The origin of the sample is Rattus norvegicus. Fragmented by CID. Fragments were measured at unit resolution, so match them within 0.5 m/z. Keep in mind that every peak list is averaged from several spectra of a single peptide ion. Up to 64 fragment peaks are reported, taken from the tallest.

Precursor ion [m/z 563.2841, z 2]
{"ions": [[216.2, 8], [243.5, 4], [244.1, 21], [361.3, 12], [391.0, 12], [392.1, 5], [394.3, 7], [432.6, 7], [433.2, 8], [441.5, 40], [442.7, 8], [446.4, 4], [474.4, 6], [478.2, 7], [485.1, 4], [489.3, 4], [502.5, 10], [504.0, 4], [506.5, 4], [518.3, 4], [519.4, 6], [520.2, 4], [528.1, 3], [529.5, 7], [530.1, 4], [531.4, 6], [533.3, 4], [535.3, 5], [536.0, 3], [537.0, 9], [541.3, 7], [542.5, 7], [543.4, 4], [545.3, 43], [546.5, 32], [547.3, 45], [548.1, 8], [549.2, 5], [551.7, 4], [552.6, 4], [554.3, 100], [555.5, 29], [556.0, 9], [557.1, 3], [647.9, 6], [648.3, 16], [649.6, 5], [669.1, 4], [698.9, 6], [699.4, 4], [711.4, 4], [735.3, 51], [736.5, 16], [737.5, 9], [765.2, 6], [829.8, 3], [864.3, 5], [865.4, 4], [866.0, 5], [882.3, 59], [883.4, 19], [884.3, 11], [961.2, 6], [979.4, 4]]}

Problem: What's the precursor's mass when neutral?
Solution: From (m/z − 1.00728) × 2 we get 1124.554 Da.

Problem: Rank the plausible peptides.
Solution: GWM(ox)SSSLTLK (prob. 0.99)

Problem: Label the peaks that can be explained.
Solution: 361.3 = y3, 474.4 = y4, 648.3 = y6, 735.3 = y7, 882.3 = y8, 441.5 = y8²⁺, 244.1 = b2, 391.0 = b3, 478.2 = b4, 765.2 = b7, 979.4 = b9, 864.3 = y8-H2O, 554.3 = precursor-H2O²⁺, 883.4 = y8 13C